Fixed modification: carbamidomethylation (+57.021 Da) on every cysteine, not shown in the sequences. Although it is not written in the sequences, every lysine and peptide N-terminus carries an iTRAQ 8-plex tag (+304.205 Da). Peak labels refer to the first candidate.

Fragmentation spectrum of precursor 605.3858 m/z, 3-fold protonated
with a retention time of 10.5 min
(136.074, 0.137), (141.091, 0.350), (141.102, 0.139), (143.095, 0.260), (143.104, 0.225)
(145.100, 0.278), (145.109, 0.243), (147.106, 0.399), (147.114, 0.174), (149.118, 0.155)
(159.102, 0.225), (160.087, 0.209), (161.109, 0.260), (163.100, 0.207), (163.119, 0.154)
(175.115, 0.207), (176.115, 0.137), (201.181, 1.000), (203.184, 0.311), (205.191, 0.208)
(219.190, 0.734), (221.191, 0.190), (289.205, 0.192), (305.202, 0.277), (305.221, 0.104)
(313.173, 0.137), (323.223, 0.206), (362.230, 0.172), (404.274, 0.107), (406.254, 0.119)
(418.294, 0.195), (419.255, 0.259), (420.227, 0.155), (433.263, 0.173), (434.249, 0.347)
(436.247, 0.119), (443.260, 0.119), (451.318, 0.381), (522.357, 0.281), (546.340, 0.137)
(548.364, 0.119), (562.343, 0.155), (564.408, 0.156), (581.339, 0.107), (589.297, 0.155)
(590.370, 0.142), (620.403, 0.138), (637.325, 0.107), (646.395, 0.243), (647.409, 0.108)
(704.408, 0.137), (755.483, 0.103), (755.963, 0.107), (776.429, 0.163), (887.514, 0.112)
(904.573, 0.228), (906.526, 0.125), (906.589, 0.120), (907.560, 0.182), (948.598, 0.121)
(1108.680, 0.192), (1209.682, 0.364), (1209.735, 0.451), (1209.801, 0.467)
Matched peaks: 451.318 = y1 +K, 522.357 = y2 +A, 948.598 = y6, 434.249 = b1 +E, 1108.680 = b4 +KIE, 590.370 = b5^2 +A, 546.340 = b4-NH3^2, 406.254 = a1
Peptide: EKIEAIAK
Assignment confidence: 0.85
Monoisotopic mass: 1813.1441 Da
Bonds covered: 6 of 7
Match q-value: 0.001
Neutral mass: 1813.136 Da

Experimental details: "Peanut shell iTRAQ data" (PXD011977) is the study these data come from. Sample organism: Arachis hypogaea. Sample details: run type: fraction series; material: shell; extract: high-pH reversed-phase peptide fraction; itraq channels: mixed treatment conditions. Cleaved with trypsin. Instrument | TripleTOF 5600.